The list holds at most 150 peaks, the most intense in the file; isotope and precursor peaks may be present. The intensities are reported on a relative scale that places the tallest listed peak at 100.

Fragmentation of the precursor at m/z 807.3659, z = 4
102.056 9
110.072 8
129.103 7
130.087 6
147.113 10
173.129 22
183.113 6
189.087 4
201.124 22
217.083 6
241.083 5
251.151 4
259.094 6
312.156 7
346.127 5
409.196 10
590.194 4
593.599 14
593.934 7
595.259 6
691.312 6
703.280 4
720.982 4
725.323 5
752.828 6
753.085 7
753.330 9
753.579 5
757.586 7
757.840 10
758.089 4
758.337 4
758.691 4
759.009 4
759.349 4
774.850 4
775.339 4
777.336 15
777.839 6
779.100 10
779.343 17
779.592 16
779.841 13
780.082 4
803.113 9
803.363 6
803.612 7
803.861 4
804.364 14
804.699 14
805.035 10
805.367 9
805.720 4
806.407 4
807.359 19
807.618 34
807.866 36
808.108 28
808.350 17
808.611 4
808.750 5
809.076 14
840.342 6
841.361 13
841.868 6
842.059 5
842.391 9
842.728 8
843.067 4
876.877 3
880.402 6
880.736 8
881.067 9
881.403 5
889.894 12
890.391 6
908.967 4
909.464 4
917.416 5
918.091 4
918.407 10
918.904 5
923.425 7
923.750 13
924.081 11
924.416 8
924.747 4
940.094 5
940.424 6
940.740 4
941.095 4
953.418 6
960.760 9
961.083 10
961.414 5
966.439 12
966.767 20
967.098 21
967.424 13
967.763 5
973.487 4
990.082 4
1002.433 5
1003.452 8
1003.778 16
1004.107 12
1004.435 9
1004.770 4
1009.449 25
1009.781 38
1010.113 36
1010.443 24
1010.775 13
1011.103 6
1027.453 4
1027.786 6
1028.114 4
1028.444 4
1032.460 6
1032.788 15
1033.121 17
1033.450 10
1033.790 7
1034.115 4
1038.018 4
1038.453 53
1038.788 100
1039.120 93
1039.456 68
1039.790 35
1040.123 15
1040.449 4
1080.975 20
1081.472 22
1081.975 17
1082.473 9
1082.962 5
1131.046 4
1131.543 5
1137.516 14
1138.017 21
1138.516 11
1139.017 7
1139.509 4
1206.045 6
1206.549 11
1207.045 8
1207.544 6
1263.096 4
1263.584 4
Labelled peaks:
y1 147.113
y3 409.196
y5 595.259
y14^2 841.361
y19^2 1080.975
y19^3 720.982
y20^2 1137.516
y20^3 758.691
y21^2 1206.045
y21^3 804.364
y22^3 842.059
y23^3 880.402
y24^3 923.425
y25^3 966.439
y26^3 1009.449
y27^3 1038.453
y27^4 779.100
b2 201.124
b6 703.280
b8 953.418
b25^3 940.094
b27^3 1027.453
y1-H2O 129.103
y1-NH3 130.087
b2-H2O 183.113
b3-H2O 312.156
b11-H2O 1206.549
a2 173.129
precursor-NH3^4 803.113
int(TS) 189.087
int(SE) 217.083
int(EE-H2O) 241.083
int(LH) 251.151
int(EE) 259.094
int(SEE) 346.127
imm E 102.056
imm H 110.072
precursor-NH3^4 13C 803.363
precursor-NH3^4 13C2 803.612
precursor-NH3^4 13C3 803.861
y21^3 13C 804.699
y21^3 13C2 805.035
y21^3 13C3 805.367
y14^2 13C 841.868
y22^3 13C 842.391
y22^3 13C2 842.728
y22^3 13C3 843.067
y23^3 13C 880.736
y23^3 13C2 881.067
y23^3 13C3 881.403
b25^3 13C 940.424
y25^3 13C 966.767
y25^3 13C2 967.098
y26^3 13C 1009.781
y26^3 13C2 1010.113
y26^3 13C3 1010.443
b27^3 13C 1027.786
b27^3 13C2 1028.114
b27^3 13C3 1028.444
y27^3 13C 1038.788
y27^3 13C2 1039.120
y27^3 13C3 1039.456
y19^2 13C 1081.472
y19^2 13C2 1081.975
y19^2 13C3 1082.473
y20^2 13C 1138.017
y20^2 13C2 1138.516
y20^2 13C3 1139.017
b11-H2O 13C 1207.544
Candidate: ISEEEDLHLGTSFSAETNRRDEDADMMK [0.99]
Chemical formula: C131H208N38O53S2; Mass error: +4.8 ppm; Explained intensity: 58%; Cleavages seen: 13 of 27; Source protein: Splicing factor C9orf78 (C9orf78, Q9NZ63); Precursor neutral mass: 3225.434 Da; Order not fixed by the main ion series: G10-S14, A15-D23, A24-D25

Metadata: Species: Homo sapiens. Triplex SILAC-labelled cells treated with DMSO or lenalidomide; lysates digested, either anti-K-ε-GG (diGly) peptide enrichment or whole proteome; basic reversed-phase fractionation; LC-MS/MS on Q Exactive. Experimental condition: extract: whole proteome; method: triplex SILAC (light/medium/heavy), basic reversed-phase fractionation, Q Exactive; silac mix: light DMSO, medium lenalidomide 1 uM, heavy lenalidomide 10 uM; fraction: 14. The peptides come from proteins digested with trypsin. Precursors were fragmented using HCD.